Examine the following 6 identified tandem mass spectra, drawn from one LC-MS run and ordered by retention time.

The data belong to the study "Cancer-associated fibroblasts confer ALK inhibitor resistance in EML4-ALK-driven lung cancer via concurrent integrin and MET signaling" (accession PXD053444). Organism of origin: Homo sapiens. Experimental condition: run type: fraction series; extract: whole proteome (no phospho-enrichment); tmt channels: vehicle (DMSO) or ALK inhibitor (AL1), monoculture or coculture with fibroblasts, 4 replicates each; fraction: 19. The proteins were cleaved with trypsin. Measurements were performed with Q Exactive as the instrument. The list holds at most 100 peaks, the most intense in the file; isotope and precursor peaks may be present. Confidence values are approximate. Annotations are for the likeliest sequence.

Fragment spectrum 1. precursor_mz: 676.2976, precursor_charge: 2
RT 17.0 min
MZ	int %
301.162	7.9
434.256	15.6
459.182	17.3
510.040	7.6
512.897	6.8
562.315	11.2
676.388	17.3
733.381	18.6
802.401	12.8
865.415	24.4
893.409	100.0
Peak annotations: 459.18 [y4], 434.26 [b1], 562.32 [b2], 733.38 [b5], 893.41 [b6], 865.42 [a6]
Interpretation: (tmtpro)-EQGGGC(cam)HSDT 0.90
Protein match: Frizzled-6 (FZD6, O60353)
Observed mass: 1350.581 Da
Residues whose order the peaks leave open: H7-T10

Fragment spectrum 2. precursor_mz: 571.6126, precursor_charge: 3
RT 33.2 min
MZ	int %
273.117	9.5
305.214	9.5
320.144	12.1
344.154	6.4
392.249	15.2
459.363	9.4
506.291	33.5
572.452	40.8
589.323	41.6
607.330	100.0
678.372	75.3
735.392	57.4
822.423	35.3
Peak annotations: 320.14 [y3], 392.25 [b1], 506.29 [b2], 607.33 [b3], 678.37 [b4], 735.39 [b5], 822.42 [b6], 589.32 [b3-H2O], 273.12 [int. GSQ], 344.15 [int. QSQ], 305.21 [cleaved tag]
Interpretation: (tmtpro)-SNTAGSQSQVETEA 0.99
Protein match: Peptidyl-prolyl cis-trans isomerase FKBP4 (FKBP4, Q02790)
Observed mass: 1711.816 Da
Residues whose order the peaks leave open: Q7-E11, T12-A14

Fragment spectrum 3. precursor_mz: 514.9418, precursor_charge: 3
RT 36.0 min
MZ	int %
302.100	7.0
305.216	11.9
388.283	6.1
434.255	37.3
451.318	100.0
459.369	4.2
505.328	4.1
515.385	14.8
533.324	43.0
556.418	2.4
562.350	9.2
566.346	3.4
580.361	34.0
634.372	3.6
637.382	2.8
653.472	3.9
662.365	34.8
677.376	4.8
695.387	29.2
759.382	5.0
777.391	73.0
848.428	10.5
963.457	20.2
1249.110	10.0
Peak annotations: 451.32 [y1], 580.36 [y2], 695.39 [y3], 434.26 [b1], 533.32 [b2], 662.37 [b3], 777.39 [b4], 848.43 [b5], 963.46 [b6], 562.35 [y2-H2O], 677.38 [y3-H2O], 759.38 [b4-H2O], 505.33 [a2], 634.37 [a3], 302.10 [int. DAD], 305.22 [cleaved tag]
Interpretation: (tmtpro)-EVEDADEK(tmtpro) 0.99
Protein match: 17S U2 SnRNP complex component HTATSF1 (HTATSF1, O43719)
Observed mass: 1541.804 Da
Residues whose order the peaks leave open: none

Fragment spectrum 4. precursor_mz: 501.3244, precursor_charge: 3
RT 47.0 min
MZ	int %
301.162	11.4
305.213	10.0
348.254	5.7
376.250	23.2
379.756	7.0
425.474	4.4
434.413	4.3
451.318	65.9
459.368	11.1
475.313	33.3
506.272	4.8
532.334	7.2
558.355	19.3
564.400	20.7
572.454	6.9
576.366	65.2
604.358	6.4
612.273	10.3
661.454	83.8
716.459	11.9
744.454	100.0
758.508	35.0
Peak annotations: 451.32 [y1], 564.40 [y2], 661.45 [y3], 758.51 [y4], 379.76 [y4(2+)], 376.25 [b1], 475.31 [b2], 576.37 [b3], 744.45 [b5], 558.36 [b3-H2O], 348.25 [a1], 716.46 [a5], 305.21 [cleaved tag]
Interpretation: (tmtpro)-AVTPAPPIK(tmtpro) 0.99
Protein match: NADH dehydrogenase [ubiquinone] 1 alpha subcomplex subunit 7 (NDUFA7, O95182)
Observed mass: 1500.951 Da
Residues whose order the peaks leave open: P4-A5

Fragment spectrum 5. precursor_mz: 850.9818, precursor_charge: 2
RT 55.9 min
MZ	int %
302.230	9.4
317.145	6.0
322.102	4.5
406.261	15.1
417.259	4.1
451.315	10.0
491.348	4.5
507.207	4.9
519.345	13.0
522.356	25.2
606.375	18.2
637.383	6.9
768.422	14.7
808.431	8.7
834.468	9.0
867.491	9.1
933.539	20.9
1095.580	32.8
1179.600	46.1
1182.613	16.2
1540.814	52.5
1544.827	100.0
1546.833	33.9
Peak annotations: 451.32 [y1], 522.36 [y2], 637.38 [y3], 768.42 [y4], 867.49 [y5], 1095.58 [y7], 1182.61 [y8], 406.26 [b1], 519.35 [b2], 606.38 [b3], 834.47 [b5], 933.54 [b6], 1179.60 [b8], 491.35 [a2]
Interpretation: (tmtpro)-TISPMVMDAK(tmtpro) 0.99
Protein match: Vinculin (VCL, P18206)
Observed mass: 1699.949 Da
Residues whose order the peaks leave open: P4-M5

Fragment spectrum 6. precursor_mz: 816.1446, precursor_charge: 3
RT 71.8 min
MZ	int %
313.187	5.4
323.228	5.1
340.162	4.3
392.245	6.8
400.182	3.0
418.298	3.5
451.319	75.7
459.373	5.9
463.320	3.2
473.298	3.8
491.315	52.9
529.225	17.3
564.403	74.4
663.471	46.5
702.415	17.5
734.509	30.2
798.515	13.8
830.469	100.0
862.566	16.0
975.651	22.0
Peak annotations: 451.32 [y1], 564.40 [y2], 663.47 [y3], 734.51 [y4], 862.57 [y5], 975.65 [y6], 392.25 [b1], 491.32 [b2], 702.42 [b4], 830.47 [b5], 463.32 [a2], 313.19 [int. LQA], 340.16 [int. PNQ], 400.18 [int. PSTN], 529.23 [int. PSTNE]
Interpretation: (tmtpro)-SVPNQPSTNEILQAVLK(tmtpro) 0.99
Protein match: Proteasome adapter and scaffold protein ECM29 (ECPAS, Q5VYK3)
Observed mass: 2445.412 Da
Residues whose order the peaks leave open: P3-N4, P6-I11